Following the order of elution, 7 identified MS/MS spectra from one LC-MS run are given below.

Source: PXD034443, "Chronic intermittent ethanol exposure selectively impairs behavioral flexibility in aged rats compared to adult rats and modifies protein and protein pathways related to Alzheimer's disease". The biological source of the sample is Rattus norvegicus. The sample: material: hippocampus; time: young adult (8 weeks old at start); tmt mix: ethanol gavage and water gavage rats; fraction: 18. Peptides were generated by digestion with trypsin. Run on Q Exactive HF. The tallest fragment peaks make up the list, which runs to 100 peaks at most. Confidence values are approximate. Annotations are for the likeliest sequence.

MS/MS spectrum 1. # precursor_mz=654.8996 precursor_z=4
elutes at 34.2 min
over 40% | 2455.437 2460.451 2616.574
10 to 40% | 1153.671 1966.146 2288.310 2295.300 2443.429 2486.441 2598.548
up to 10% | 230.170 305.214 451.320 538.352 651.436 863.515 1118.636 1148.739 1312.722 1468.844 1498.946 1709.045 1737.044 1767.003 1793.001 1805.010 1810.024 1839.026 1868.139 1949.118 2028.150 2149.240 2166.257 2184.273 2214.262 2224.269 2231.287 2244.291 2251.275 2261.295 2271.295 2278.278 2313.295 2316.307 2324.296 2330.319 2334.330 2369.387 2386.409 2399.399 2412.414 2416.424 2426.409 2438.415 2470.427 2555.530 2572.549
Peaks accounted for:
y1 +K[TMTpro]: 451.320
y2 +S: 538.352
y3 +L: 651.436
y5 +PD: 863.515
y8 +PGT: 1118.636
y11 +PPR: 1468.844
b5: 1148.739
b8 +PPR: 1498.946
b13: 1966.146
b15 +LS: 2166.257
b11-NH3: 1737.044
b13-NH3: 1949.118
b15-NH3: 2149.240
precursor: 2616.574
intact tag: 305.214
Sequence: [TMTpro]-K[TMTpro]GPTRPPRPGTPDLSK[TMTpro] (prob. 0.90)
Cleavages seen: 6 of 15
Species: Rattus norvegicus

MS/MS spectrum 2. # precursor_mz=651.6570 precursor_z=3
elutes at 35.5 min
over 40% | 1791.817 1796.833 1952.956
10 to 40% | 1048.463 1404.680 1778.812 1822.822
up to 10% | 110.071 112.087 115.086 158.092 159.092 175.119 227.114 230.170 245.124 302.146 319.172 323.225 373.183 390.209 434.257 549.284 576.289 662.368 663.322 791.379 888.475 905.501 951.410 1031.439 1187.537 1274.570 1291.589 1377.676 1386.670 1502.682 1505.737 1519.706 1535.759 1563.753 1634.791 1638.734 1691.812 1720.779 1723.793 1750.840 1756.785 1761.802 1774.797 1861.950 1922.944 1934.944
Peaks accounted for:
y1 +R: 175.119
y3 +GS: 319.172
y4 +A: 390.209
y5 +W: 576.289
y6 +S: 663.322
y7 +Q: 791.379
y8 +C[Carbamidomethyl]: 951.410
y9 +P: 1048.463
y11 +SR: 1291.589
y12 +I: 1404.680
y13 +D: 1519.706
b1 +[TMTpro]-E: 434.257
b2 +D: 549.284
b3 +I: 662.368
b5 +SR: 905.501
b9: 1377.676
b10 +W: 1563.753
b11 +A: 1634.791
b12 +G: 1691.812
y1-NH3: 158.092
y2-NH3: 245.124
y3-NH3: 302.146
y4-NH3: 373.183
y9-NH3: 1031.439
y10-NH3: 1187.537
y11-NH3: 1274.570
y12-H2O: 1386.670
y13-NH3: 1502.682
b5-NH3: 888.475
a10: 1535.759
precursor: 1952.956
immonium R-NH3: 112.087
immonium W: 159.092
Sequence: [TMTpro]-EDISRPC[Carbamidomethyl]QSWAGSR (prob. 0.99)
Cleavages seen: 12 of 13

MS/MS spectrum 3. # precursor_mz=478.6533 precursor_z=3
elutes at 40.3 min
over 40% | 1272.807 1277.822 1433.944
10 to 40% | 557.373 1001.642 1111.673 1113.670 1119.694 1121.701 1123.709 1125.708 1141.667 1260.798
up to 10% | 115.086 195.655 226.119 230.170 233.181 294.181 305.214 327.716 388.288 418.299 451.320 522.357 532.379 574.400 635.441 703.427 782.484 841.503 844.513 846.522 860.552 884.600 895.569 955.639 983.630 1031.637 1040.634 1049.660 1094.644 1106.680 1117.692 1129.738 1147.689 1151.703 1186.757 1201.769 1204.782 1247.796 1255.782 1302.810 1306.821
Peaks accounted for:
y1 +K[TMTpro]: 451.320
y2 +A: 522.357
y3 +L: 635.441
y5 +PQ: 860.552
b1 +[TMTpro]-I: 418.299
b2 +R: 574.400
b6: 983.630
b2-NH3: 557.373
b3-NH3^2: 327.716
b4-NH3: 782.484
b5-NH3: 895.569
a6: 955.639
precursor: 1433.944
intact tag: 305.214
Sequence: [TMTpro]-IRPQLAK[TMTpro] (prob. 0.90)
Cleavages seen: 5 of 6

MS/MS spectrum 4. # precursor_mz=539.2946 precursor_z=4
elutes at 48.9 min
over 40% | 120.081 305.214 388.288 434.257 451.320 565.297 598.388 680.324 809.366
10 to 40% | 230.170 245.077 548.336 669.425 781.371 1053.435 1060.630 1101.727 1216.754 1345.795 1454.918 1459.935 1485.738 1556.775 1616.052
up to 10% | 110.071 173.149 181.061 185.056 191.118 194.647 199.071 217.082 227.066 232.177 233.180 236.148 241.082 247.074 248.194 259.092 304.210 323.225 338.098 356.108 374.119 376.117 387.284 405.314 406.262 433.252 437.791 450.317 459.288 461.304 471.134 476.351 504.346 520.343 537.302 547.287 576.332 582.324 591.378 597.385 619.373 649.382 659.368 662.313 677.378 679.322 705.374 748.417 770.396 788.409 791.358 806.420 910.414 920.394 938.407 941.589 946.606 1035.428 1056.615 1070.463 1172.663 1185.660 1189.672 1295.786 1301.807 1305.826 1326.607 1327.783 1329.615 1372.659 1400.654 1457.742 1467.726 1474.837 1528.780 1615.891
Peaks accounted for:
y1 +K[TMTpro]: 451.320
y2 +F: 598.388
y3 +A: 669.425
y4 +K[TMTpro]: 1101.727
y5 +D: 1216.754
y6 +E: 1345.795
y7 +E: 1474.837
b1 +[TMTpro]-E: 434.257
b2 +M: 565.297
b3 +D: 680.324
b4 +E: 809.366
b5 +E: 938.407
b6 +D: 1053.435
b7 +K[TMTpro]: 1485.738
b8 +A: 1556.775
y6-H2O: 1327.783
b2-H2O: 547.287
b3-H2O: 662.313
b4-H2O: 791.358
b5-H2O: 920.394
b6-H2O: 1035.428
b7-H2O: 1467.726
a2: 537.302
a4: 781.371
a5: 910.414
a7: 1457.742
a8: 1528.780
internal DE-CO: 217.082
internal DE-H2O: 227.066
internal EE-H2O: 241.082
internal DE: 245.077
internal MD: 247.074
internal EE: 259.092
internal DEE-H2O: 356.108
internal DEE: 374.119
internal MDE: 376.117
internal K[TMTpro]A-CO: 476.351
internal K[TMTpro]A: 504.346
internal DK[TMTpro]-CO: 520.343
internal DK[TMTpro]: 548.336
internal DK[TMTpro]A: 619.373
internal EDK[TMTpro]-H2O: 659.368
internal EDK[TMTpro]: 677.378
internal EDK[TMTpro]A: 748.417
internal EEDK[TMTpro]: 806.420
immonium F: 120.081
intact tag: 305.214
Sequence: [TMTpro]-EMDEEDK[TMTpro]AFK[TMTpro] (prob. 0.99)
Cleavages seen: 9 of 9

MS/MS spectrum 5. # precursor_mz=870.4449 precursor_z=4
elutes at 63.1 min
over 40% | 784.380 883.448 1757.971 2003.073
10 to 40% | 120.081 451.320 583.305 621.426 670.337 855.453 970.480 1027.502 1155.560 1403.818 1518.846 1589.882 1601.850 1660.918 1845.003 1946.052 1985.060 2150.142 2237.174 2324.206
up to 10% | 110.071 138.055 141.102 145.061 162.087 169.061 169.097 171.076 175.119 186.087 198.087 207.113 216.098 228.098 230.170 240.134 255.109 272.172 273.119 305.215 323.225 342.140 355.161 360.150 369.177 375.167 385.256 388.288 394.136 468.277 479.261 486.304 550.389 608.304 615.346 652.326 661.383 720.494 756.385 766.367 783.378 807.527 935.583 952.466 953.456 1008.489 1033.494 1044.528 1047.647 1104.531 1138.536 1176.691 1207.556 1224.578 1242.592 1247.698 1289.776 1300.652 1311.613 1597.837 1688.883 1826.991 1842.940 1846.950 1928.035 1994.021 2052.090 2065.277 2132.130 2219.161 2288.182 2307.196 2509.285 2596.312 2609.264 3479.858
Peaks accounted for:
y1 +R: 175.119
y2 +P: 272.172
y3 +L: 385.256
y4 +T: 486.304
y5 +E: 615.346
y6 +K[TMTpro]: 1047.647
y7 +E: 1176.691
y8 +I: 1289.776
y9 +N: 1403.818
y10 +D: 1518.846
y11 +A: 1589.882
y12 +A: 1660.918
y13 +P: 1757.971
y14 +S: 1845.003
y15 +T: 1946.052
y16 +G: 2003.073
y17 +F: 2150.142
y18 +S: 2237.174
y19 +S: 2324.206
y21 +GQ: 2509.285
y22 +S: 2596.312
b1 +[TMTpro]-Y: 468.277
b2 +D: 583.305
b3 +S: 670.337
b4 +N: 784.380
b5 +V: 883.448
b6 +S: 970.480
b7 +G: 1027.502
b8 +Q: 1155.560
b9 +S: 1242.592
y14-H2O: 1826.991
y15-H2O: 1928.035
y16-H2O: 1985.060
y17-H2O: 2132.130
y18-H2O: 2219.161
y19-NH3: 2307.196
b3-H2O: 652.326
b4-H2O: 766.367
b6-H2O: 952.466
b6-NH3: 953.456
b8-NH3: 1138.536
b9-H2O: 1224.578
b10-H2O: 1311.613
a4: 756.385
a5: 855.453
internal PA-CO: 141.102
internal SG: 145.061
internal PA: 169.097
internal GQ: 186.087
internal QS-H2O: 198.087
internal QS: 216.098
internal PAA: 240.134
internal SGQ-H2O: 255.109
internal SGQ: 273.119
internal PAAD: 355.161
internal SGQS: 360.150
immonium F: 120.081
intact tag: 305.215
Sequence: [TMTpro]-YDSNVSGQSSFGTSPAADNIEK[TMTpro]ETLPR (prob. 0.99)
Cleavages seen: 26 of 26
Species: Rattus norvegicus

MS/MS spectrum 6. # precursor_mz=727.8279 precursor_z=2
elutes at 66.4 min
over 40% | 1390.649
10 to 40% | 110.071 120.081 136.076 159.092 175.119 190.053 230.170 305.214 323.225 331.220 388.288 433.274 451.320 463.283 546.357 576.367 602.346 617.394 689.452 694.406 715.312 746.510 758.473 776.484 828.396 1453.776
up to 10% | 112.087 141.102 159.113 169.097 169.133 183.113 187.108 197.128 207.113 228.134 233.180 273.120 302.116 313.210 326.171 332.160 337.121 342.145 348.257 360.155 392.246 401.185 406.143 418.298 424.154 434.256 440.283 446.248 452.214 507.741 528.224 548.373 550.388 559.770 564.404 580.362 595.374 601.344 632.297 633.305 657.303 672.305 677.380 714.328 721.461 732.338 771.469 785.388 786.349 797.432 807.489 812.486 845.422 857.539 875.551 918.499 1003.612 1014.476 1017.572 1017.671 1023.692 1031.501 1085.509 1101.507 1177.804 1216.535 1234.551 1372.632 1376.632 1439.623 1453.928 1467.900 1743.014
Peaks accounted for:
y1 +R: 175.119
y2 +R: 331.220
y3 +D: 446.248
y6 +GND: 732.338
y7 +L: 845.422
y8 +W: 1031.501
y9^2 +S: 559.770
y10^2 +F: 633.305
b1 +[Acetyl]-M[Oxidation]: 190.053
b2 +F: 337.121
b3 +S: 424.154
y2-H2O: 313.210
y5-H2O: 657.303
y6-H2O: 714.328
y6-NH3: 715.312
y7-NH3: 828.396
y8-NH3: 1014.476
y8-NH3^2: 507.741
y9-NH3: 1101.507
b3-CH4SO: 360.155
b3-H2O: 406.143
b10-CH4SO: 1216.535
immonium R-NH3: 112.087
immonium F: 120.081
immonium W: 159.092
Sequence: [Acetyl]-M[Oxidation]FSWLGNDDRR (prob. 0.99)
Cleavages seen: 8 of 10
Species: Rattus norvegicus

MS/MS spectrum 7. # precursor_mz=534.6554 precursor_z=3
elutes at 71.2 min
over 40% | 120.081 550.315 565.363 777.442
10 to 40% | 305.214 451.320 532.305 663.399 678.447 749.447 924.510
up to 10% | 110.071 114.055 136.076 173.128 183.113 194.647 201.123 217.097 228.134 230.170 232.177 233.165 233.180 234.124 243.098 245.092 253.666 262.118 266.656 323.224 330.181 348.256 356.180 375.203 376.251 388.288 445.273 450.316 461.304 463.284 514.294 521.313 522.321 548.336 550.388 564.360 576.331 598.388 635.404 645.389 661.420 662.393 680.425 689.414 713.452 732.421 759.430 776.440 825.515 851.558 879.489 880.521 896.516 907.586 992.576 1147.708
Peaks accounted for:
y1 +K[TMTpro]: 451.320
y2 +N: 565.363
y3 +L: 678.447
y4 +F: 825.515
b1 +[TMTpro]-A: 376.251
b2 +S: 463.284
b3 +S: 550.315
b4 +L: 663.399
b5 +N: 777.442
b6 +F: 924.510
y2-NH3: 548.336
y3-NH3: 661.420
b2-H2O: 445.273
b3-H2O: 532.305
b4-H2O: 645.389
b5-H2O: 759.430
a1: 348.256
a3: 522.321
a4: 635.404
a5: 749.447
a6: 896.516
internal SL-CO: 173.128
internal SL-H2O: 183.113
internal SL: 201.123
internal LN: 228.134
internal NF-CO: 234.124
internal NF: 262.118
internal LNF: 375.203
immonium F: 120.081
intact tag: 305.214
Sequence: [TMTpro]-ASSLNFLNK[TMTpro] (prob. 0.99)
Cleavages seen: 8 of 8
Species: Rattus norvegicus